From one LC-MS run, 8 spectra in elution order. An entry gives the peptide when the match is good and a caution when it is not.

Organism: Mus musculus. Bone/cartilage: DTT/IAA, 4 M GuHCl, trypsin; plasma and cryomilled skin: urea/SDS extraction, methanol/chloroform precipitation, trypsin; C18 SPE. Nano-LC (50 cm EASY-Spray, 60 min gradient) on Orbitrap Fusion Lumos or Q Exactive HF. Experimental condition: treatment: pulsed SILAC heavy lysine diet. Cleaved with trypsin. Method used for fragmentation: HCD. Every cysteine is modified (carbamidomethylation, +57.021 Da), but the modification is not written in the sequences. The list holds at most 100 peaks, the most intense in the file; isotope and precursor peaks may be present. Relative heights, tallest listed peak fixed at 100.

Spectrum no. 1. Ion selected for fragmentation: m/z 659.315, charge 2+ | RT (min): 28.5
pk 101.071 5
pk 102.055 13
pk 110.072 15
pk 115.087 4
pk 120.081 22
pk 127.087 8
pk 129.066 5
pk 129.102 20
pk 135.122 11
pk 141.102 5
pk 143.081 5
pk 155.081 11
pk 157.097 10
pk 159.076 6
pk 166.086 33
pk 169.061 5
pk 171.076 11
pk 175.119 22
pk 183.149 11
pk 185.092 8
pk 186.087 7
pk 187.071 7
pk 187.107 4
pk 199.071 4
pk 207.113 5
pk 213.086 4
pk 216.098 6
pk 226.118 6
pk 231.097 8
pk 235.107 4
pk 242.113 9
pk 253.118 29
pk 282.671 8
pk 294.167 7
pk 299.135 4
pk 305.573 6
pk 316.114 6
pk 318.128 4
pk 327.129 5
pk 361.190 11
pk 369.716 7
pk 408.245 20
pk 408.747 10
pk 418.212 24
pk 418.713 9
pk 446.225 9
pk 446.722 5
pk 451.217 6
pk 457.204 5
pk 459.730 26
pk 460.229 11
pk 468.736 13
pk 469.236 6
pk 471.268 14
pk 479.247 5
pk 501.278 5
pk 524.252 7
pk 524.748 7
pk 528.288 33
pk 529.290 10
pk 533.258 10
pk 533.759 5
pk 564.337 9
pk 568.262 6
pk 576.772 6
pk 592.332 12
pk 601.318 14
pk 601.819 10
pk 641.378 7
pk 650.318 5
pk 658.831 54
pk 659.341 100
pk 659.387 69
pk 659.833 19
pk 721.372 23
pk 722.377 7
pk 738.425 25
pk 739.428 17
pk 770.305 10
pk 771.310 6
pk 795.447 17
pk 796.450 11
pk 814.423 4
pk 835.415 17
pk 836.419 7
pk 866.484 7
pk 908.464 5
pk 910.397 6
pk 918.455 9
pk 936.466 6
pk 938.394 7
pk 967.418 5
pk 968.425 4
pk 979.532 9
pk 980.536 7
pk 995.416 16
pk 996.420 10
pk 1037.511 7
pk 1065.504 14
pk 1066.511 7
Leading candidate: HRANIENTESF
Confidence in the match: 0.99
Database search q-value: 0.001
Ions assigned:
y1+ 166.086
y2+ 253.118
b2+ 294.167
b4+ 479.247
b5+ 592.332
b6+ 721.372
b6++ 361.190
b7+ 835.415
b7++ 418.212
b8+ 936.466
b8++ 468.736
b9+ 1065.504
b9++ 533.258
b10++ 576.772
y2-H2O+ 235.107
b8-H2O+ 918.455
b8-H2O++ 459.730
b9-H2O++ 524.252
b10-NH3++ 568.262
a5+ 564.337
a8+ 908.464
a9+ 1037.511
TES internal 318.128
immonium E 102.055
immonium H 110.072
immonium F 120.081
b7++ 13C 418.713
b8-H2O++ 13C 460.229
b8++ 13C 469.236
b9++ 13C 533.759
b6+ 13C 722.377
b7+ 13C 836.419
b9+ 13C 1066.511

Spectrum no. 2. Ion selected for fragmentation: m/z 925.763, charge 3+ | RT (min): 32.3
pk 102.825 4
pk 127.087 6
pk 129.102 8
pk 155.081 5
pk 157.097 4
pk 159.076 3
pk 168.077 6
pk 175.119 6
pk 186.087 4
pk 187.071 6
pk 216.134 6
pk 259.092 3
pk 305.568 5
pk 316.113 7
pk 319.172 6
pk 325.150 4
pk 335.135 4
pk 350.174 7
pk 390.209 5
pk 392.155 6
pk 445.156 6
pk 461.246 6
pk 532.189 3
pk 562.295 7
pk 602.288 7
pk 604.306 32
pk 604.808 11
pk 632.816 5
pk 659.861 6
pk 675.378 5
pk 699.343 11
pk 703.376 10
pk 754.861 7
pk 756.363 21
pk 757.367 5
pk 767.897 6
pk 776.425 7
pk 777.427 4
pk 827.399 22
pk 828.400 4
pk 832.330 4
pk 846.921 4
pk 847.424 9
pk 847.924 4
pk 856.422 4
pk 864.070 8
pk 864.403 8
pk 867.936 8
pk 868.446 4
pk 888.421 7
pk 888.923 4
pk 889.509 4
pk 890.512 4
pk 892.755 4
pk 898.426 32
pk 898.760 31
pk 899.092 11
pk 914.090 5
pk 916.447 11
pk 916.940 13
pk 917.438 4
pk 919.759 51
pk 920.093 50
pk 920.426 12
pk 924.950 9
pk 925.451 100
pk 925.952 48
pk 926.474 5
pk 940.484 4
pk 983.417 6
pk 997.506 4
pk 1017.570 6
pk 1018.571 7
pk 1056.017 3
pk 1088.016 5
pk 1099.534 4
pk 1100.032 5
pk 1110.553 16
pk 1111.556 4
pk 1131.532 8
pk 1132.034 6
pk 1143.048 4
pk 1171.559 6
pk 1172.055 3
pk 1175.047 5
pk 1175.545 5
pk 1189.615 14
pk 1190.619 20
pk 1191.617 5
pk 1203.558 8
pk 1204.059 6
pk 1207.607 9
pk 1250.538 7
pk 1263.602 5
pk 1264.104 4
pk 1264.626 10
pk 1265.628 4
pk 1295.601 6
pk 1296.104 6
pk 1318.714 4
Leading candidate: QGPSGSSGERGPP(+15.99)GP(+15.99)MGPP(+15.99)GLAGPPGESGR
Confidence in the match: 0.45
Not ruled out: QGPSGSSGERGPP(+15.99)GPM(+15.99)GPP(+15.99)GLAGPPGESGR [0.25]
Positional isomers that this scan does not fully resolve.
Ions assigned under the best match:
y1+ 175.119
y3+ 319.172
y6+ 602.288
y7+ 699.343
y7++ 350.174
y8+ 756.363
y9+ 827.399
y10+ 940.484
y11+ 997.506
y12+ 1110.553
y13+ 1207.607
y13++ 604.306
y14+ 1264.626
y14++ 632.816
y16++ 754.861
y19++ 888.421
y23++ 1088.016
y24++ 1131.532
y25++ 1175.047
y26++ 1203.558
y28++ 1295.601
y28+++ 864.070
b2+ 186.087
b2-H2O+ 168.077
b11-NH3+ 983.417
b14-NH3+ 1250.538
precursor-H2O+++ 919.759
GP-CO internal 127.087
GP internal 155.081
GE-CO internal 159.076
GE internal 187.071
GPP(+15.99)G internal 325.150
y13++ 13C 604.808
y8+ 13C 757.367
y9+ 13C 828.400
y28+++ 13C 864.403
y19++ 13C 888.923
precursor-H2O+++ 13C 920.093
precursor-H2O+++ 13C2 920.426
y12+ 13C 1111.556
y24++ 13C 1132.034
y25++ 13C 1175.545
y26++ 13C 1204.059
y14+ 13C 1265.628
y28++ 13C 1296.104

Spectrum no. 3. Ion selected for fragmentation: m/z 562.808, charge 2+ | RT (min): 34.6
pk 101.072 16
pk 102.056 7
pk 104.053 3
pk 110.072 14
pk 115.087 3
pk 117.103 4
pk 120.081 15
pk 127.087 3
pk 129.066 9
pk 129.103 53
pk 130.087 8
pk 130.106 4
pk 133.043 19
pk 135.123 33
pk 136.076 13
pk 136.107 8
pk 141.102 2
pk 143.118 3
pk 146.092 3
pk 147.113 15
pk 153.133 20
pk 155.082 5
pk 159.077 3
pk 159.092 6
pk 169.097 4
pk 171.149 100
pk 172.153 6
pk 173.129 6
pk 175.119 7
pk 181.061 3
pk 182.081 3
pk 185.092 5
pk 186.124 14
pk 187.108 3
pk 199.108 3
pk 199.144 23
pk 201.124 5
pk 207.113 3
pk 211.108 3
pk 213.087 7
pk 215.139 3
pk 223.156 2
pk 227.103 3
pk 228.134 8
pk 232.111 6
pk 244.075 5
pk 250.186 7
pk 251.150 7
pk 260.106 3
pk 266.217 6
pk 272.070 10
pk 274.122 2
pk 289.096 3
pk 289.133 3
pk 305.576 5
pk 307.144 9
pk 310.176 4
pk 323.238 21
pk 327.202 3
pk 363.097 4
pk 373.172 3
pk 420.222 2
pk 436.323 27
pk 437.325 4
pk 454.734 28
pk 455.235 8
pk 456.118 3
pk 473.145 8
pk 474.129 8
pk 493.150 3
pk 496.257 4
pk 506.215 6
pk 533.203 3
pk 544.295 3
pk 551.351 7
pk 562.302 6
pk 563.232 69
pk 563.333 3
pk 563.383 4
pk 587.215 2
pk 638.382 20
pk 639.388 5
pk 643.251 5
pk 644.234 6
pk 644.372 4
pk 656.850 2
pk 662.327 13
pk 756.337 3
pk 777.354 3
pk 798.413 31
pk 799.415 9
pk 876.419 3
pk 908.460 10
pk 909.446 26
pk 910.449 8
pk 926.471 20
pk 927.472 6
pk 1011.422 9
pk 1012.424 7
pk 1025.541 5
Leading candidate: VVQCSDLGLK(+6.02)
Confidence in the match: 0.99
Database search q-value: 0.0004
Ions assigned:
y1+ 153.133
y2+ 266.217
y3+ 323.238
y4+ 436.323
y5+ 551.351
y6+ 638.382
y7+ 798.413
y8+ 926.471
y9+ 1025.541
b2+ 199.144
b3+ 327.202
y1-H2O+ 135.123
y1-NH3+ 136.107
y8-H2O+ 908.460
y8-NH3+ 909.446
y8-H2O++ 454.734
b3-NH3+ 310.176
a2+ 171.149
VQ internal 228.134
QC internal 289.096
CSD internal 363.097
SDLG internal 373.172
immonium Q 101.072
immonium C(cam) 133.043
a2+ 13C 172.153
y4+ 13C 437.325
y8-H2O++ 13C 455.235
y6+ 13C 639.388
y7+ 13C 799.415
y8-NH3+ 13C 910.449
y8+ 13C 927.472

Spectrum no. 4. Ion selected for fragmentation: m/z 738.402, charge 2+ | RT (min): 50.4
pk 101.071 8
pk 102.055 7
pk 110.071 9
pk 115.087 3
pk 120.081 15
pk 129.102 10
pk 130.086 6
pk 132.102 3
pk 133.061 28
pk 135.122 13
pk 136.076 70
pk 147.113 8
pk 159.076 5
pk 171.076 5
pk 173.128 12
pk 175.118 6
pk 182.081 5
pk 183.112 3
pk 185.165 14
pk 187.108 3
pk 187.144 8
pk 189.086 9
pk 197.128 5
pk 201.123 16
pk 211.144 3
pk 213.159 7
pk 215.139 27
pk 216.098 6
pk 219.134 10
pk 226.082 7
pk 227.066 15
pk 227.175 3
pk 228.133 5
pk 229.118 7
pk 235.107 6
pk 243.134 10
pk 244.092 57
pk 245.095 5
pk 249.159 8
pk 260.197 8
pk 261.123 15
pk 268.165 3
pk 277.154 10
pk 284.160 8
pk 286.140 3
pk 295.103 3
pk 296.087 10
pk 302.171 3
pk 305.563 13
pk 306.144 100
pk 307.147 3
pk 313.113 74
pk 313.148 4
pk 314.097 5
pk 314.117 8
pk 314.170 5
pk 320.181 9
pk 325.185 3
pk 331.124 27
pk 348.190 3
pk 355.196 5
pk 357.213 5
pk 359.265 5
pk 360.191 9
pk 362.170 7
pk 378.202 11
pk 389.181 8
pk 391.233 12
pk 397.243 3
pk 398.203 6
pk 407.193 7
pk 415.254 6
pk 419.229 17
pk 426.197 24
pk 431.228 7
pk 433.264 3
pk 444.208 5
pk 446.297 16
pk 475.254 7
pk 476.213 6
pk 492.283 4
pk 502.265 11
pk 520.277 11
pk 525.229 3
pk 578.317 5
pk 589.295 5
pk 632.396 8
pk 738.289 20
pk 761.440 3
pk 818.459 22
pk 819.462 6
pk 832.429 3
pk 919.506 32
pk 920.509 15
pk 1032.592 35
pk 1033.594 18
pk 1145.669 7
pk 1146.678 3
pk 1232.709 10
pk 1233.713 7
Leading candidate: DQSILTGESVSVIK
Confidence in the match: 0.99
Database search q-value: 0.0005
Ions assigned:
y1+ 147.113
y2+ 260.197
y3+ 359.265
y4+ 446.297
y6+ 632.396
y7+ 761.440
y8+ 818.459
y9+ 919.506
y10+ 1032.592
y11+ 1145.669
y12+ 1232.709
b2+ 244.092
b3+ 331.124
b4+ 444.208
y1-H2O+ 129.102
y1-NH3+ 130.086
b2-H2O+ 226.082
b2-NH3+ 227.066
b3-H2O+ 313.113
b3-NH3+ 314.097
b4-H2O+ 426.197
a2+ 216.098
SILT internal 415.254
immonium Q 101.071
immonium E 102.055
b2+ 13C 245.095
b3-H2O+ 13C 314.117
y8+ 13C 819.462
y9+ 13C 920.509
y10+ 13C 1033.594
y11+ 13C 1146.678
y12+ 13C 1233.713

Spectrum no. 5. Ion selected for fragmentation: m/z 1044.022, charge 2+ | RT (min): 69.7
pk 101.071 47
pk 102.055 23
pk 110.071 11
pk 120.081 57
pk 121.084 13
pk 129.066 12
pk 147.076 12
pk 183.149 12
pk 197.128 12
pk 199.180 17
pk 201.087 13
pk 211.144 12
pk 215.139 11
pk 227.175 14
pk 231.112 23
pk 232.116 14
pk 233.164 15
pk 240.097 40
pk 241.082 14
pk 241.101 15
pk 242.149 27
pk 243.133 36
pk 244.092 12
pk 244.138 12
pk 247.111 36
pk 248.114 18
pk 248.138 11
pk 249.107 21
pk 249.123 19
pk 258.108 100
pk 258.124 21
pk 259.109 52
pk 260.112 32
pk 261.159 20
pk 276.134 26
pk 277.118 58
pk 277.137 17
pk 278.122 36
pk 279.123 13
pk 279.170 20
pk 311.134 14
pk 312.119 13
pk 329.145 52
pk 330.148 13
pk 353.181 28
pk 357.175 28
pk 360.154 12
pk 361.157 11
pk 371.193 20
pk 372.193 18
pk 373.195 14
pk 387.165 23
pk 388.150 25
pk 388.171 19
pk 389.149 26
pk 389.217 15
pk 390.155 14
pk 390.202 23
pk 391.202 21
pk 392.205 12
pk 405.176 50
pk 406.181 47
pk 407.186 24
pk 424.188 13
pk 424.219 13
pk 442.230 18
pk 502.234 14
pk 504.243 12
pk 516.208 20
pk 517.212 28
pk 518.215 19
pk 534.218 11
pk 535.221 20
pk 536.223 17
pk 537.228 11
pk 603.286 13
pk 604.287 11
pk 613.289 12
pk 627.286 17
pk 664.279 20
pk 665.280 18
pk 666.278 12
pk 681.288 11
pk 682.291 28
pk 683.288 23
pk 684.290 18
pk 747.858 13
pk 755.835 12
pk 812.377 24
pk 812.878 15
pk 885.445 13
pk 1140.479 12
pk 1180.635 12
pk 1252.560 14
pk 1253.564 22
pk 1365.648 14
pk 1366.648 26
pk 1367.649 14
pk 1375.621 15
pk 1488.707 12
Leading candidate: ELQARIEELEEEIEAER isolated at M+1
Confidence in the match: 0.45
Not ruled out: ELQARIEELEEELEAER isolated at M+1 [0.45]
I/L variants: identical fragment masses.
Ions assigned under the best match:
y4+ 504.243
y11+ 1375.621
y12+ 1488.707
b2+ 243.133
b3+ 371.193
b4+ 442.230
b3-H2O+ 353.181
b4-H2O+ 424.219
a1+ 102.055
a2+ 215.139
immonium Q 101.071
b2+ 13C 244.138

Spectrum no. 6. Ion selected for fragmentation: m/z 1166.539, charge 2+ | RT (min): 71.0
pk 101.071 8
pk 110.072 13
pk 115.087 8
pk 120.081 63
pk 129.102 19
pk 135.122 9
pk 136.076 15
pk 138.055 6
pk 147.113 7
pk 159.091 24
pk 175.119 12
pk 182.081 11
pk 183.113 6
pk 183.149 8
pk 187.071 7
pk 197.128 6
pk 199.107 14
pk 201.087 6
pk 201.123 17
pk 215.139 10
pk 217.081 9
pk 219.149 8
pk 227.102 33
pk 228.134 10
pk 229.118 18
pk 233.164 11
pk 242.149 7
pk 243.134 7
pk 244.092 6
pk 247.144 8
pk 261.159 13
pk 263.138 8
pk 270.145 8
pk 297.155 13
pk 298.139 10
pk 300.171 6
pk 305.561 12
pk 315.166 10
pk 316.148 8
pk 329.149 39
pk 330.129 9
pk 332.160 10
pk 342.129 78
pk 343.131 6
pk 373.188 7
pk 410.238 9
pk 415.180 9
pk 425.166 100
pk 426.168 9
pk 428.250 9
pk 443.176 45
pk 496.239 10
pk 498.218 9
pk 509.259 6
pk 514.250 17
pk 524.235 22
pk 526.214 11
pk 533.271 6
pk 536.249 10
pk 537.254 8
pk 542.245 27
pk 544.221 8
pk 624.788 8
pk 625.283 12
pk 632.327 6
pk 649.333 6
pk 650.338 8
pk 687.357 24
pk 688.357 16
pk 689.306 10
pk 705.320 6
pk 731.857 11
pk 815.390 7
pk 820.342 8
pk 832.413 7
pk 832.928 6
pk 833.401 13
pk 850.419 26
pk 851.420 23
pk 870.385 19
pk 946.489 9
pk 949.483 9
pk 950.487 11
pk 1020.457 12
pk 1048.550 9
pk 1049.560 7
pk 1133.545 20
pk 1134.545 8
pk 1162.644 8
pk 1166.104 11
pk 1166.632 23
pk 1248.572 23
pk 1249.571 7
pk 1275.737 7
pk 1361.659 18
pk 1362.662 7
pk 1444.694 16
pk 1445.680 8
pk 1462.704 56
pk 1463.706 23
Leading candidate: KGEFAGDDSLLDLTPEDTVFY
Confidence in the match: 0.90
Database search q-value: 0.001
Ions assigned:
y1+ 182.081
y2+ 329.149
y7+ 870.385
b3+ 315.166
b5+ 533.271
b7+ 705.320
b8+ 820.342
b10+ 1020.457
b11+ 1133.545
b12+ 1248.572
b12++ 624.788
b13+ 1361.659
b14+ 1462.704
b14++ 731.857
b3-H2O+ 297.155
b3-NH3+ 298.139
b14-H2O+ 1444.694
b14-NH3+ 1445.680
AGD internal 244.092
DSL internal 316.148
PED internal 342.129
TPED internal 443.176
PEDTV internal 542.245
immonium F 120.081
immonium Y 136.076
PED internal 13C 343.131
b11+ 13C 1134.545
b12+ 13C 1249.571
b13+ 13C 1362.662
b14+ 13C 1463.706

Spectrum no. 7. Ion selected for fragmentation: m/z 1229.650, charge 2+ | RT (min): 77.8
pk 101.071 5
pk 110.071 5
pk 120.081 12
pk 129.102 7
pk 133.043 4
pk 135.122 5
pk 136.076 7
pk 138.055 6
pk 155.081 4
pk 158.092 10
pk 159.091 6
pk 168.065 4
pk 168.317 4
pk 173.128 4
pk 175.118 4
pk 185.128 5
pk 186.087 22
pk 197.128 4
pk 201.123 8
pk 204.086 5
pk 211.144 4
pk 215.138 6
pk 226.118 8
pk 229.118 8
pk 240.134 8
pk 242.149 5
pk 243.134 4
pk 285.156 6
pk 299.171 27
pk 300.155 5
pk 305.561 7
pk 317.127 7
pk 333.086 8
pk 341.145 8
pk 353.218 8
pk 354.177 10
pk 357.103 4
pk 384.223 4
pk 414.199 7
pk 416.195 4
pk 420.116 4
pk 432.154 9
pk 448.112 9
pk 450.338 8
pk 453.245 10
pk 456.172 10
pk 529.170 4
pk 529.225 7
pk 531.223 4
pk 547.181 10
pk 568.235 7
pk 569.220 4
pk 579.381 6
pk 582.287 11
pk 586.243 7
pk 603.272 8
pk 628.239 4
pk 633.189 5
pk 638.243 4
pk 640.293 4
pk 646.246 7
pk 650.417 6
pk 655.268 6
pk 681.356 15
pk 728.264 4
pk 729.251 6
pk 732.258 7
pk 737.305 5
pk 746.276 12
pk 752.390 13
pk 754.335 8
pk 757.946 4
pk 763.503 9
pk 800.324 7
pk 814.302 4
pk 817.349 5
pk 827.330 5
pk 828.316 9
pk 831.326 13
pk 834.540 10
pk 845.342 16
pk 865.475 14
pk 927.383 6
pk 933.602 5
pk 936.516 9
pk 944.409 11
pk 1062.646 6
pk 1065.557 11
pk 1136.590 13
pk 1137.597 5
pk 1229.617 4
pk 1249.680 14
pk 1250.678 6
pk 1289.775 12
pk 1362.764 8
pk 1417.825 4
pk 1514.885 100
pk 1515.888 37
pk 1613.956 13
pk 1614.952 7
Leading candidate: NAIDDGCVVPGAGAVEVALAEALIK(+6.02)
Confidence in the match: 0.99
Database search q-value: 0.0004
Ions assigned:
y4+ 450.338
y5+ 579.381
y6+ 650.417
y7+ 763.503
y8+ 834.540
y9+ 933.602
y10+ 1062.646
y13+ 1289.775
y15+ 1417.825
y16+ 1514.885
y16++ 757.946
y17+ 1613.956
b2+ 186.087
b3+ 299.171
b4+ 414.199
b5+ 529.225
b6+ 586.243
b7+ 746.276
b8+ 845.342
b9+ 944.409
y1-H2O+ 135.122
b6-H2O+ 568.235
b6-NH3+ 569.220
b7-H2O+ 728.264
b7-NH3+ 729.251
b8-H2O+ 827.330
b8-NH3+ 828.316
b9-NH3+ 927.383
a2+ 158.092
a8+ 817.349
PG internal 155.081
AI internal 185.128
VP internal 197.128
ID-CO internal 201.123
PGA internal 226.118
ID internal 229.118
AID internal 300.155
GCV internal 317.127
DGC internal 333.086
VVPG internal 353.218
PGAGA internal 354.177
GCVV internal 416.195
DGCV internal 432.154
DDGC internal 448.112
PGAGAV internal 453.245
immonium C(cam) 133.043
y16+ 13C 1515.888
y17+ 13C 1614.952

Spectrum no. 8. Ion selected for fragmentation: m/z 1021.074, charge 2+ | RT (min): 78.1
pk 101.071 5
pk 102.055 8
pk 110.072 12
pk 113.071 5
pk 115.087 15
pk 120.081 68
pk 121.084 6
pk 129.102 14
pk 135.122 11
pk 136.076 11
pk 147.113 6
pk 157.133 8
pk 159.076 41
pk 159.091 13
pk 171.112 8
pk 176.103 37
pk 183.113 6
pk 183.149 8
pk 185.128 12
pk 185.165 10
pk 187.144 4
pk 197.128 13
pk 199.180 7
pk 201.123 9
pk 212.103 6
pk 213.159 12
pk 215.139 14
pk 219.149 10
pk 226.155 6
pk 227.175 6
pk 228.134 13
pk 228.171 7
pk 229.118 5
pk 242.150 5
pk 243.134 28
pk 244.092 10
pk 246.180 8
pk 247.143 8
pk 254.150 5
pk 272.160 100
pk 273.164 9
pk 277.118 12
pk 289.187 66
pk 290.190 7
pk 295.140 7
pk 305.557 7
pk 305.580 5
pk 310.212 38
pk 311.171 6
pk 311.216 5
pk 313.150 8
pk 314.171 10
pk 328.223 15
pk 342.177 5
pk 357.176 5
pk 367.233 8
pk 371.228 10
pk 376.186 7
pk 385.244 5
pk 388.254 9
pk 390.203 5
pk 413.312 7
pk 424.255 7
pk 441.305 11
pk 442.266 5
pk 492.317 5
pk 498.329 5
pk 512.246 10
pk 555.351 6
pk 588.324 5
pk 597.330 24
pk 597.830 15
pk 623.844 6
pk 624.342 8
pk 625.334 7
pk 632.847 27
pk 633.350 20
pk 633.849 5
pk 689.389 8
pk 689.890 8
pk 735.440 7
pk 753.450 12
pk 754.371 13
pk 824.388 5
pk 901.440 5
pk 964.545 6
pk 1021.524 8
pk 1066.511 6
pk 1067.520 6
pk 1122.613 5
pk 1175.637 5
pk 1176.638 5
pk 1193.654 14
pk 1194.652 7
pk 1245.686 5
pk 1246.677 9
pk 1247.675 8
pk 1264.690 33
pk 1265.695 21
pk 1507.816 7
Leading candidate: LTLLGGPTPNTGAALEFVLR(+0.98)
Confidence in the match: 0.90
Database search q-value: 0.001
Ions assigned:
y1+ 176.103
y2+ 289.187
y3+ 388.254
b2+ 215.139
b3+ 328.223
b4+ 441.305
b5+ 498.329
b6+ 555.351
b8+ 753.450
b10+ 964.545
b12+ 1122.613
b13+ 1193.654
b14+ 1264.690
y1-NH3+ 159.076
y2-NH3+ 272.160
y3-NH3+ 371.228
b2-H2O+ 197.128
b3-H2O+ 310.212
b8-H2O+ 735.440
b13-H2O+ 1175.637
b14-H2O+ 1246.677
a2+ 187.144
a4+ 413.312
AL-CO internal 157.133
LG internal 171.112
AL internal 185.128
VL-CO internal 185.165
LL-CO internal 199.180
PN internal 212.103
VL internal 213.159
FV-CO internal 219.149
LL internal 227.175
LGG internal 228.134
LE internal 243.134
FV internal 247.143
EF internal 277.118
TPN-H2O internal 295.140
TPN internal 313.150
ALE internal 314.171
EFV internal 376.186
TLLG internal 385.244
LEF internal 390.203
PNTGAA internal 512.246
immonium E 102.055
immonium F 120.081
immonium F 13C 121.084
y2-NH3+ 13C 273.164
y2+ 13C 290.190
b3-H2O+ 13C 311.216
b13-H2O+ 13C 1176.638
b13+ 13C 1194.652
b14-H2O+ 13C 1247.675
b14+ 13C 1265.695